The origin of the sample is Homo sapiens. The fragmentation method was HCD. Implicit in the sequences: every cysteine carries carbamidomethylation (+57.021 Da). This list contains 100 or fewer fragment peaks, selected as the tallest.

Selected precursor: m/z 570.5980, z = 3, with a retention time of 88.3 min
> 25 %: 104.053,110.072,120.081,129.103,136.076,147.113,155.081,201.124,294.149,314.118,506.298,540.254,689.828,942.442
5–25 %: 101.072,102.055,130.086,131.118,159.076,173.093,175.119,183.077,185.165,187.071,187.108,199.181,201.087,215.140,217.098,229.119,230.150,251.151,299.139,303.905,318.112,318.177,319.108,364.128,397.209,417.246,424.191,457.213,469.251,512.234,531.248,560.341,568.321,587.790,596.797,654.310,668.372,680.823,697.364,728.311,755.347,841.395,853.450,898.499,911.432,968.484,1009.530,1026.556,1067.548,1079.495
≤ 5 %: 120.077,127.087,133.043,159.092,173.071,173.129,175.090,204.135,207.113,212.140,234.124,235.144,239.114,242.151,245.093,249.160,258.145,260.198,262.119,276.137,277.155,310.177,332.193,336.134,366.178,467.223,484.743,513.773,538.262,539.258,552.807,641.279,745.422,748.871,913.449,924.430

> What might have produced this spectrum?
{"EAMADLHTLSEDSYK": "confident"}

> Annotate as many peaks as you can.
102.055: a1, 104.053: immonium M, 110.072: immonium H, 129.103: y1-H2O, 130.086: y1-NH3, 136.076: immonium Y, 147.113: y1, 159.076: internal AD-CO, 173.093: a2, 173.129: internal LS-CO, 183.077: b2-H2O, 187.071: internal AD, 201.087: b2, 201.124: internal LS, 215.140: internal TL, 229.119: internal DL, 239.114: internal HT, 251.151: internal LH, 310.177: y2, 314.118: b3-H2O, 318.112: internal MAD, 366.178: internal DLH, 397.209: y3, 467.223: internal DLHT, 512.234: y4, 531.248: y9-H2O++, 540.254: y9++, 587.790: y10-H2O++, 596.797: y10++, 641.279: y5, 654.310: y11++, 680.823: y12-H2O++, 689.828: y12++, 728.311: y6, 755.347: y13++, 841.395: y7, 924.430: y8-H2O, 942.442: y8, 1079.495: y9

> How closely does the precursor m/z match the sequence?
The calculated m/z comes out at 570.5944, for an error of +6.3 ppm.